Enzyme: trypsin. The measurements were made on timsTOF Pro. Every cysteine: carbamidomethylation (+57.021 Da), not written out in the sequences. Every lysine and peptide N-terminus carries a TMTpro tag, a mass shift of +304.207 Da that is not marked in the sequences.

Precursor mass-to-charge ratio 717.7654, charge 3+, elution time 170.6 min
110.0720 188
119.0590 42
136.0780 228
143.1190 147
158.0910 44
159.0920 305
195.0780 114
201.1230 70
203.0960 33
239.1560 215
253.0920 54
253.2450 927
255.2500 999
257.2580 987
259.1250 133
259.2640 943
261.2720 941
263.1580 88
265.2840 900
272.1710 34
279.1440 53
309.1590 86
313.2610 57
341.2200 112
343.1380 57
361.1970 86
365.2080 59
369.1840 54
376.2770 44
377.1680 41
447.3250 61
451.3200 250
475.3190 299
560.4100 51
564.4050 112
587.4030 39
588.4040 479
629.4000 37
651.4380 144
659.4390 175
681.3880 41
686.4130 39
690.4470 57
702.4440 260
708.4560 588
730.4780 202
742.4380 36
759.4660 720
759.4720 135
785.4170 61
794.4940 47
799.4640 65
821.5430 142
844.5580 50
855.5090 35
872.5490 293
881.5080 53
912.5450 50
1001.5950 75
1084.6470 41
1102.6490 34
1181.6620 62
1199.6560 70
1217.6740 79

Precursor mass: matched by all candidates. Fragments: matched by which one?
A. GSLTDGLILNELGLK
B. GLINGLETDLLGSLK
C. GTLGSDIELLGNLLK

Option B, GLINGLETDLLGSLK. Matched b and y ions per candidate: 2 for A, 13 for B and 2 for C.

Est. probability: 0.99
Fragment matches:
341.2200 int. LIN
447.3250 a2
451.3200 y1
475.3190 b2
560.4100 a3
564.4050 y2
588.4040 b3
651.4380 y3
690.4470 y4-18
702.4440 b4
708.4560 y4
742.4380 b5-17
759.4660 b5
821.5430 y5
844.5580 a6
872.5490 b6
1001.5950 b7
1084.6470 b8-18
1102.6490 b8
1199.6560 b9-18
1217.6740 b9